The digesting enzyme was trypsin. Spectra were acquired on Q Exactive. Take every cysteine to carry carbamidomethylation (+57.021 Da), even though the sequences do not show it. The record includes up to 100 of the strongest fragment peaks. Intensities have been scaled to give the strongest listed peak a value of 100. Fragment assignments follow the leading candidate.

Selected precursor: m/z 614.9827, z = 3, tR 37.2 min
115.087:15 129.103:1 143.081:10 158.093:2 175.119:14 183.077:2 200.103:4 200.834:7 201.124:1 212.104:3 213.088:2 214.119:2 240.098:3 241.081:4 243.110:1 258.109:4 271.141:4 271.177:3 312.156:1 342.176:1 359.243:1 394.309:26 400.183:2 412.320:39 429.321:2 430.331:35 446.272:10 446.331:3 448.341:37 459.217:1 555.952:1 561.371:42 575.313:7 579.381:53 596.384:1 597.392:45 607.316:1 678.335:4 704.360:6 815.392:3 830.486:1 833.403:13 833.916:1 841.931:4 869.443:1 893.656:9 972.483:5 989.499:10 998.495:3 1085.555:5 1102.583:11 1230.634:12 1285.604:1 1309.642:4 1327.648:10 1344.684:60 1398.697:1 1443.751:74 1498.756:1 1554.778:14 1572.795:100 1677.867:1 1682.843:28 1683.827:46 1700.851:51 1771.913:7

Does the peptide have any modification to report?
None.

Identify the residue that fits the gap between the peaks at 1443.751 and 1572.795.
A gap of 129.044 fits glutamate (E), residue mass 129.043.

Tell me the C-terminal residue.
Arginine (R).

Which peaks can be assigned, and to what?
| m/z | ion |
|---|---|
| 175.12 | y1 +R |
| 359.24 | y3 +AL |
| 446.27 | y4 +S |
| 575.31 | y5 +E |
| 704.36 | y6 +E |
| 833.40 | y7 +E |
| 989.50 | y8 +R |
| 1102.58 | y9 +L |
| 1230.63 | y10 +Q |
| 1344.68 | y11 +N |
| 1443.75 | y12 +V |
| 1572.80 | y13 +E |
| 1700.85 | y14 +Q |
| 1771.91 | y15 +A |
| 143.08 | b2 +AA |
| 271.14 | b3 +Q |
| 400.18 | b4 +E |
| 158.09 | y1-NH3 |
| 271.18 | y2-NH3 |
| 815.39 | y7-H2O |
| 972.48 | y8-NH3 |
| 1085.56 | y9-NH3 |
| 607.32 | y10-NH3 2+ |
| 1327.65 | y11-NH3 |
| 1554.78 | y13-H2O |
| 1682.84 | y14-H2O |
| 1683.83 | y14-NH3 |
| 841.93 | y14-H2O 2+ |
| 115.09 | a2 |
| 200.10 | internal-AQ |
| 214.12 | internal-VN |
| 240.10 | internal-QE-H2O |
| 243.11 | internal-NQ |
| 258.11 | internal-QE |
| 342.18 | internal-VNQ |

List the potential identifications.
AAQEVNQLREEESALR
Reliability: 99%
Other candidates: none

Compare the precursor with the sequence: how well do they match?
theoretical_mz=614.9817; error=+1.7 ppm.

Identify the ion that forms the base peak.
That's y13 at m/z 1572.795, in other words the last 13 residues (EVNQLREEESALR), charge 1+.

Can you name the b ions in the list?
b2, b3 and b4.